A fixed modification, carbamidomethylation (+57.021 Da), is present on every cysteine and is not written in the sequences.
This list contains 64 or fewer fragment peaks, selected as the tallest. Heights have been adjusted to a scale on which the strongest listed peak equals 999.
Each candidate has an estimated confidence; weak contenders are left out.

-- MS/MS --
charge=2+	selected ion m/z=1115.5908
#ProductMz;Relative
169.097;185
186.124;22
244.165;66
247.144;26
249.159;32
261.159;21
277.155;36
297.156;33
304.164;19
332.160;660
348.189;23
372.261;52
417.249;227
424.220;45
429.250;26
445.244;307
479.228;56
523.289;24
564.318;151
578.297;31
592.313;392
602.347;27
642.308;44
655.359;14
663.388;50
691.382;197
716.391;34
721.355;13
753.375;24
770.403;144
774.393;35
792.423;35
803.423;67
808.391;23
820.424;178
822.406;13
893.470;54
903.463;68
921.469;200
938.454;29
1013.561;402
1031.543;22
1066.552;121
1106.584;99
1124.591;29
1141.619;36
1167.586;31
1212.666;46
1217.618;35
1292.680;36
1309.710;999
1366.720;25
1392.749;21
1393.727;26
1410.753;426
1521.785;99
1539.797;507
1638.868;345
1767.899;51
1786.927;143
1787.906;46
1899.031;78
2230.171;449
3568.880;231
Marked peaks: 244.165 -> y2, 372.261 -> y3, 602.347 -> y5, 716.391 -> y6, 803.423 -> y7, 1013.561 -> y9, 1141.619 -> y10, 1212.666 -> y11, 1309.710 -> y12, 655.359 -> y12²⁺, 1410.753 -> y13, 1539.797 -> y14, 770.403 -> y14²⁺, 1638.868 -> y15, 893.470 -> y16²⁺, 1899.031 -> y17, 1031.543 -> y18²⁺, 169.097 -> b2, 332.160 -> b3, 445.244 -> b4, 592.313 -> b5, 691.382 -> b6, 820.424 -> b7, 921.469 -> b8, 1217.618 -> b11, 1124.591 -> y10-NH3, 1292.680 -> y12-NH3, 1392.749 -> y13-H2O, 1393.727 -> y13-NH3, 1521.785 -> y14-H2O, 903.463 -> b8-H2O, 304.164 -> a3, 417.249 -> a4, 564.318 -> a5, 663.388 -> a6, 792.423 -> a7, 1106.584 -> p-H2O²⁺, 2230.171 -> p, 247.144 -> internal-FV, 249.159 -> internal-YI-CO, 261.159 -> internal-IF, 277.155 -> internal-YI, 297.156 -> internal-PAQ, 348.189 -> internal-AYI, 424.220 -> internal-YIF, 523.289 -> internal-YIFV, 642.308 -> internal-PLSNTE
Sequence: PAYIFVETPAQPLSNTEKPK
ID confidence: 0.99
Elemental formula: C103H160N24O31 | Precursor mass error: -0.5 ppm | Intensity explained: 88% | Bonds covered: 15 of 19 | Protein match: sphingolipid C(9)-methyltransferase (SMACR_02133, A0A8S8ZW78) | Position in protein: 12-31 | Organism: Sordaria macrospora | Precursor neutral mass: 2229.167 Da | Residues whose order the peaks leave open: P1-A2, P12-L13, T16-E17, P19-K20

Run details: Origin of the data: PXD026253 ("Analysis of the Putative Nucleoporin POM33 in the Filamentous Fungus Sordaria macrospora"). The sample is from Sordaria macrospora. Sample conditions: material: mycelium; medium: biomalt maize medium (BMM), liquid; time: 3 days growth; extract: anti-TagRFP-T pulldown, in-gel tryptic digest. Protease for the digest: trypsin. The peptides were measured on Q Exactive HF. The peak lists were processed by MaxQuant, which moves fragments of known charge to their 1+ m/z.